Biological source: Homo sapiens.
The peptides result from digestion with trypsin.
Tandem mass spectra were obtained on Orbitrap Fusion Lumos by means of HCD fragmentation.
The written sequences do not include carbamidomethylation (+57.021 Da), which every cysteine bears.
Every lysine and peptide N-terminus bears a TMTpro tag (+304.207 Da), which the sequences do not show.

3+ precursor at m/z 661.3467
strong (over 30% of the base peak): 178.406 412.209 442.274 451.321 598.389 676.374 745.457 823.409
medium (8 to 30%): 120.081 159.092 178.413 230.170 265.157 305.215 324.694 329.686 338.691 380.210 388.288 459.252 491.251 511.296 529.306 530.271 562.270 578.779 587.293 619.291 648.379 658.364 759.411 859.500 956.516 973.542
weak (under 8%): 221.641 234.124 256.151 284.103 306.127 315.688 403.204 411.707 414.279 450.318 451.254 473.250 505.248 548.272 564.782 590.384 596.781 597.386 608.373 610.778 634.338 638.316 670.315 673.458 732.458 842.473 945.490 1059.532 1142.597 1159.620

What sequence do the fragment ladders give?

In neutral form, the 3+ precursor at m/z 661.3467 has a mass of 1981.018 Da.

From the C-terminus, the y series, with water plus one proton (19.018) as its origin:
y1 451.321: +432.303 = K(+304.21)
y2 598.389: +147.068 = F
y3 745.457: +147.068 = F
y4 859.500: +114.043 = N
y5 973.542: +114.042 = N
y6 1159.620: +186.078 = W
Subtracting the last y ion from MH+: 822.41 = a gap that this step does not resolve

b ladder, read from the N-terminal end, beginning with a proton (1.007):
b1 442.274: +441.267 = H with the terminal +304.21
b2 529.306: +87.032 = S
b3 676.374: +147.068 = F
b4 823.409: +147.035 = M(+15.99)

The matched peptide reads HSFM(+15.99)WNNFFK and has a calculated mass of 1981.017 Da.

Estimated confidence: almost certain
Identified fragments:
- Imm-F, 120.08
- Imm-W, 159.09
- b1^2, 221.64
- b2-18^2, 256.15
- b2^2, 265.16
- tag ion, 305.22
- b3-18^2, 329.69
- b3^2, 338.69
- b4-18^2, 403.20
- b4^2, 412.21
- a1, 414.28
- b1, 442.27
- y1, 451.32
- b5^2, 505.25
- b2-18, 511.30
- b2, 529.31
- b6^2, 562.27
- y2, 598.39
- b7-17^2, 610.78
- b7^2, 619.29
- a3, 648.38
- b3-18, 658.36
- b3, 676.37
- y3, 745.46
- b4-64, 759.41
- b4, 823.41
- y4-17, 842.47
- y4, 859.50
- b5-64, 945.49
- y5-17, 956.52
- y5, 973.54
- b6-64, 1059.53
- y6-17, 1142.60
- y6, 1159.62